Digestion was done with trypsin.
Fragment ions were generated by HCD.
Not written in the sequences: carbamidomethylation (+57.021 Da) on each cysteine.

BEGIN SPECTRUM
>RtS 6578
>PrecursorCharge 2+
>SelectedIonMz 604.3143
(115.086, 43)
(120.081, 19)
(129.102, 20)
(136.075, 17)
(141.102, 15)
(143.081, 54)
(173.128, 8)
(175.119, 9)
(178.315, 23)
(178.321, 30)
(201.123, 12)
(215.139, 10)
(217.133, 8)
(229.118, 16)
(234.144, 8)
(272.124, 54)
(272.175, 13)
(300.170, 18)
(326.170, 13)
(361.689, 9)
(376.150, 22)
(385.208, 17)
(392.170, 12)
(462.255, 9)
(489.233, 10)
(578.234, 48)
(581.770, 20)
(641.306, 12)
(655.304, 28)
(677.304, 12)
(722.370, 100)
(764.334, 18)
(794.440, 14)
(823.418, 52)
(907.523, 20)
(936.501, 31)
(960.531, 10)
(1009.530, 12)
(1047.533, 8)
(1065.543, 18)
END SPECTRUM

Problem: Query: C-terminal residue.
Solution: Lysine, K.

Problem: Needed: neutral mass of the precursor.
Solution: It is 1206.614 Da, since (m/z − 1.00728) × 2 gives that value.

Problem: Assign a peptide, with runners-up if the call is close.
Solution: [Carbamyl]-VELTPYDLSK
Assignment confidence: good, 85%

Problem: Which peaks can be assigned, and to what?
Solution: a(1) at 115.086; y(1)-18 at 129.102; imm(Y) at 136.075; b(1) at 143.081; int. LS-28 at 173.128; int. LS at 201.123; int. LT at 215.139; int. DL at 229.118; y(2) at 234.144; b(2) at 272.124; y(6)^2+ at 361.689; int. PYD at 376.150; b(3) at 385.208; y(4) at 462.255; int. PYDL at 489.233; y(6) at 722.370; y(7) at 823.418; y(8) at 936.501; y(9)-18 at 1047.533; y(9) at 1065.543

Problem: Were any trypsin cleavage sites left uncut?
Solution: No missed cleavages.